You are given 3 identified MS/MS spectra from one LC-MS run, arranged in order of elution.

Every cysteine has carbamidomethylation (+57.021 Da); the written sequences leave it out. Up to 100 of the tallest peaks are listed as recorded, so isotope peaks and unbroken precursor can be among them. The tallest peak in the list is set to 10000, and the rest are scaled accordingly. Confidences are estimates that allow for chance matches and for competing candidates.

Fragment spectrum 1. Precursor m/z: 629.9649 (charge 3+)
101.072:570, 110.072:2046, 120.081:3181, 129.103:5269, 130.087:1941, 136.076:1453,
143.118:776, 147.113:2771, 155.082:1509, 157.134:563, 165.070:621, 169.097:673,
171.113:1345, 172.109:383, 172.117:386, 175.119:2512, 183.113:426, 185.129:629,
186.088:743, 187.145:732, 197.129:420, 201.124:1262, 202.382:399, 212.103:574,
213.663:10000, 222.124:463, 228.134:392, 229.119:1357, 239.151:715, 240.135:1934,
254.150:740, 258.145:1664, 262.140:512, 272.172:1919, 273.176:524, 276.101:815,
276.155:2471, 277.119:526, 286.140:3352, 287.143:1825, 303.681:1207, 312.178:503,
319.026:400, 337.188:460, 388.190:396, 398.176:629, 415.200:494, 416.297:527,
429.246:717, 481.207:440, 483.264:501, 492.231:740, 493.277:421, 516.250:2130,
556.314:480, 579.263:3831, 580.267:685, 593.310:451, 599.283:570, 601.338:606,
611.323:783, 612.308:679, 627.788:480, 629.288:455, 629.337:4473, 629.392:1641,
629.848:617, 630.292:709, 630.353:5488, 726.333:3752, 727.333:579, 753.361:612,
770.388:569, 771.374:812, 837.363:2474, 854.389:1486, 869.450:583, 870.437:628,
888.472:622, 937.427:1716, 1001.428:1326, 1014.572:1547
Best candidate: QKFETPGVM[+15.9949]QFSSEEK [0.99]
Assignments:
147.113,y1
276.155,y2
492.231,y4
579.263,y5
726.333,y6
854.389,y7
1001.428,y8
627.788,y11(2+)
129.103,y1-18
130.087,y1-17
258.145,y2-18
837.363,y7-17
937.427,y8-64
239.151,b2-18
240.135,b2-17
516.250,b4-17
770.388,b7-18
771.374,b7-17
869.450,b8-18
870.437,b8-17
101.072,a1
254.150,int(PGV)
120.081,imm. F
580.267,y5 13C
727.333,y6 13C

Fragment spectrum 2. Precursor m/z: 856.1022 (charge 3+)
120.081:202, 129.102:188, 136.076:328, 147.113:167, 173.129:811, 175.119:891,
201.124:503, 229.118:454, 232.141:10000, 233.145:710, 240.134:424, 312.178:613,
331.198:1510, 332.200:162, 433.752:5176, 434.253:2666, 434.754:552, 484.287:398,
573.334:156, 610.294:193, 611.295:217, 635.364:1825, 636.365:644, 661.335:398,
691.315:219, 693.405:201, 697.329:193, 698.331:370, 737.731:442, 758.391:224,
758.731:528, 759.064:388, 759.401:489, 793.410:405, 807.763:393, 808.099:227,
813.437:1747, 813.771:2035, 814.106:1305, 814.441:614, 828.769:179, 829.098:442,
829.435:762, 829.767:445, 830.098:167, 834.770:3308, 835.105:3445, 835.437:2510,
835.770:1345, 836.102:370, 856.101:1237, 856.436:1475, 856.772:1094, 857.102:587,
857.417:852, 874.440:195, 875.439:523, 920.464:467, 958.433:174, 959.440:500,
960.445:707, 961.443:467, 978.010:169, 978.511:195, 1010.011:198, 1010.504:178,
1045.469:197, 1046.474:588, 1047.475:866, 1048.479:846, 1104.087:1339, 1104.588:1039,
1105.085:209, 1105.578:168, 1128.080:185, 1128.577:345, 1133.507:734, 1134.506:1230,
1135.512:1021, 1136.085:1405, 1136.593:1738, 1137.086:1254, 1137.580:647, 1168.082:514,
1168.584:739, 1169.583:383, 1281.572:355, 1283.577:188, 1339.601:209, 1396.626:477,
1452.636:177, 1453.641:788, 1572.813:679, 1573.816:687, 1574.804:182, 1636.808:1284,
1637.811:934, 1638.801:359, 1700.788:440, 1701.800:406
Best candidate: VEVRPM[+15.9949]M[+15.9949]YVALTYDHRLIDGR [0.90]
Assignments:
175.119,y1
232.141,y2
573.334,y5
433.752,y7(2+)
229.118,b2
484.287,b4
661.335,b11(2+)
1700.788,b14
1168.082,b19(2+)
1636.808,b14-64
201.124,a2
834.770,parent-64(3+)
856.101,parent(3+)
136.076,imm. Y
233.145,y2 13C
434.253,y7(2+) 13C
434.754,y7(2+) 13C2
835.105,parent-64(3+) 13C
835.437,parent-64(3+) 13C2
835.770,parent-64(3+) 13C3
856.436,parent(3+) 13C
856.772,parent(3+) 13C2
857.102,parent(3+) 13C3
1168.584,b19(2+) 13C
1637.811,b14-64 13C
1638.801,b14-64 13C2
1701.800,b14 13C

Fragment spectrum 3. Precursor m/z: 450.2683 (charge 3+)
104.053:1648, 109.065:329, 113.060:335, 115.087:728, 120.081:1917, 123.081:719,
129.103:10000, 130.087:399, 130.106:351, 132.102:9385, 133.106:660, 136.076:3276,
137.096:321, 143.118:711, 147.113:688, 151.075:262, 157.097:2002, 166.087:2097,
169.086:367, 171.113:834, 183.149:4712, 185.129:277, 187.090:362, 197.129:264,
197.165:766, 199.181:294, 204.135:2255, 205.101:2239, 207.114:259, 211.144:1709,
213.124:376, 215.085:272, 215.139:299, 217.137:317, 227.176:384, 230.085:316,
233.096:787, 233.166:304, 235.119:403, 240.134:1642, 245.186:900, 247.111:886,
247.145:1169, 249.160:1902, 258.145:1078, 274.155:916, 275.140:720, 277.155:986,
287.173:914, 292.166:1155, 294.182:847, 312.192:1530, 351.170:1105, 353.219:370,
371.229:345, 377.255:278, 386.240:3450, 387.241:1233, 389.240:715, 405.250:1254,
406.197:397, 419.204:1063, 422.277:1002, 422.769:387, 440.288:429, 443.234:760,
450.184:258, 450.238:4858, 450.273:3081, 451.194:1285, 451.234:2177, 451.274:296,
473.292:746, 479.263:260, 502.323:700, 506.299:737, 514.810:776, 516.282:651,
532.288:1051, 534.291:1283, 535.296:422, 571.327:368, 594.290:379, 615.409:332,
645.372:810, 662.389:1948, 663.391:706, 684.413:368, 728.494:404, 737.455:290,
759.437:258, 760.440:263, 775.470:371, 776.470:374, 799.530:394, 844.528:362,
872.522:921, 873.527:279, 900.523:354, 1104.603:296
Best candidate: KYLEKPITMLL [0.99]
Assignments:
132.102,y1
245.186,y2
292.166,b2
405.250,b3
534.291,b4
662.389,b5
759.437,b6
872.522,b7
1104.603,b9
227.176,y2-18
274.155,b2-18
275.140,b2-17
516.282,b4-18
377.255,a3
506.299,a4
844.528,a7
294.182,int(PIT-18)
312.192,int(PIT)
353.219,int(LEK-18)
371.229,int(LEK)
406.197,int(YLE)
440.288,int(KPIT)
443.234,int(PITM)
104.053,imm. M
136.076,imm. Y
133.106,y1 13C
535.296,b4 13C
663.391,b5 13C
873.527,b7 13C

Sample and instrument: Monoclonal antibodies were used to immunoprecipitate their target proteins from cell culture extracts, maize or zebrafish tissue lysates. The specific bands, identified by comparison with a negative antibody control on SDS-PAGE and Western blot, were excised and analysed by LC-MS/MS to identify the antigen. The sample: material: SDS-PAGE gel band of immunoprecipitate; treatment: immunoprecipitation with monoclonal antibody; extract: antibody pull-down, in-gel digest. Protease for the digest: trypsin. Peptide fragmentation: HCD.